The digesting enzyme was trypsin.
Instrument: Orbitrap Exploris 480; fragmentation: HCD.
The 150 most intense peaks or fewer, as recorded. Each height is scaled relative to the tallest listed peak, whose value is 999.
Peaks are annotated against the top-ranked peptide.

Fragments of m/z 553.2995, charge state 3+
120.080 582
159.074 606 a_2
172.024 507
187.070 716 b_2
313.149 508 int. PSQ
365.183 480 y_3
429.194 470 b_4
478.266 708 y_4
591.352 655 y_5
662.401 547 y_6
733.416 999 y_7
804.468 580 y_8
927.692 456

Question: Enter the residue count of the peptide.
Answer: A total of 16 residues.

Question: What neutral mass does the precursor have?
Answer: 1656.877 Da, where the mass equals 3 times (m/z − 1.00728).

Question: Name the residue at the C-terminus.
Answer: K, that is, lysine.

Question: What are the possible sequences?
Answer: GELEPSQLAAALISMK (confidence 0.99)

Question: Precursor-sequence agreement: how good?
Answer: Calc. m/z 553.2992, error +0.6 ppm.

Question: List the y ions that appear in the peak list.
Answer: y3, y4, y5, y6, y7 and y8.

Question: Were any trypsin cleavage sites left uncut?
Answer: No missed cleavages.

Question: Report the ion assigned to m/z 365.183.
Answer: The peak at m/z 365.183 is the ion y_3, which here means the last 3 residues (SMK), charge 1+.